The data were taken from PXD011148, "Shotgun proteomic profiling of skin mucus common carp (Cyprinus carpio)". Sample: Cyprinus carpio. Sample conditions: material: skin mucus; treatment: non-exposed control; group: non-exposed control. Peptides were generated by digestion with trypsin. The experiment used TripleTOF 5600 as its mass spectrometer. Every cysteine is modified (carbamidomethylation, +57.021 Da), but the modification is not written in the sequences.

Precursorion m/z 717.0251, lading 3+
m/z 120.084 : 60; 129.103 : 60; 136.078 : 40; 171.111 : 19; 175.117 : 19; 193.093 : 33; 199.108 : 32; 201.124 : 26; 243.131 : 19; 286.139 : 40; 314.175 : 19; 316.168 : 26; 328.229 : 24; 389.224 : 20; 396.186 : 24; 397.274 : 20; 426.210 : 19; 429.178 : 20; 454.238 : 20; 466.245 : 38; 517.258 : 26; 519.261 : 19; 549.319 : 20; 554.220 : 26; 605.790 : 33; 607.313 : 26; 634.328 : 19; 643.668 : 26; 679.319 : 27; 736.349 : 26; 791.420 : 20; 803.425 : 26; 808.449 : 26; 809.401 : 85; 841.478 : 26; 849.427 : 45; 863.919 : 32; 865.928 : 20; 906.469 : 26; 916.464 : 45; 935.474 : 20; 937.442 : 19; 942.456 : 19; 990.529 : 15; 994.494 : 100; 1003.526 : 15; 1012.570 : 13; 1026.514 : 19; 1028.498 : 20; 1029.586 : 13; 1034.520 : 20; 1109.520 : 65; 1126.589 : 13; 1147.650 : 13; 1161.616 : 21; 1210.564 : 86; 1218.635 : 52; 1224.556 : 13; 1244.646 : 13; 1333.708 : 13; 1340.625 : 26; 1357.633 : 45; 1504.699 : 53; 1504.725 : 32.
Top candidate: GYPTLLFFTDGEKVDQYR (confident, 99%)
Monoisotopic mass: 2148.0528 Da; Mass error: +0.3 ppm; Explained intensity: 39%; Backbone bonds with an ion: 10 of 17; Observed mass: 2148.053 Da
Fragment assignments:
ion	m/z
imm F	120.084
imm Y	136.078
y1	175.117
y3	466.245
y10(2+)	605.790
y11(2+)	679.319
y13(2+)	809.401
y14(2+)	865.928
y15(2+)	916.464
y8	994.494
y9	1109.520
y10	1210.564
y11-NH3	1340.625
y11	1357.633
y12	1504.699